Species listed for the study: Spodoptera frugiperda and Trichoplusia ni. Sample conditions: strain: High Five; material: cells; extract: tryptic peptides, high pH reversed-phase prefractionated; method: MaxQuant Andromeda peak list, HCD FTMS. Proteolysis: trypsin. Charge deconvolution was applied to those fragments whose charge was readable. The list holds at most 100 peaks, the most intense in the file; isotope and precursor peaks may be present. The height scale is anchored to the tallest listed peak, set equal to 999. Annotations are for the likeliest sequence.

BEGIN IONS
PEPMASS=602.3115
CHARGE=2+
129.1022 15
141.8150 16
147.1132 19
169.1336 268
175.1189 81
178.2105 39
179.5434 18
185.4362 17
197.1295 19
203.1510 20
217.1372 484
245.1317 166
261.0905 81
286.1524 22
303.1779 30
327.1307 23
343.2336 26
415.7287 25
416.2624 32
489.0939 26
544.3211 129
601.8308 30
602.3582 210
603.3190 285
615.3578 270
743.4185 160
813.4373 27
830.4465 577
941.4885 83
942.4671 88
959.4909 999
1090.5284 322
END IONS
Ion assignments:
ion	m/z
y8	959.4909
y7	830.4465
a2	217.1372
y9	1090.5284
y5	615.3578
b2	245.1317
y6	743.4185
y4	544.3211
y8-NH3	942.4671
y8-H2O	941.4885
internal ME	261.0905
y1	175.1189
y3	416.2624
y2	303.1779
y7^2	415.7287
y2-NH3	286.1524
Proposed peptides: {"IMESQAQLQR": "99%"}
Elemental formula: C49H86N16O17S
Monoisotopic mass: 1202.6078 Da
Intensity explained: 77%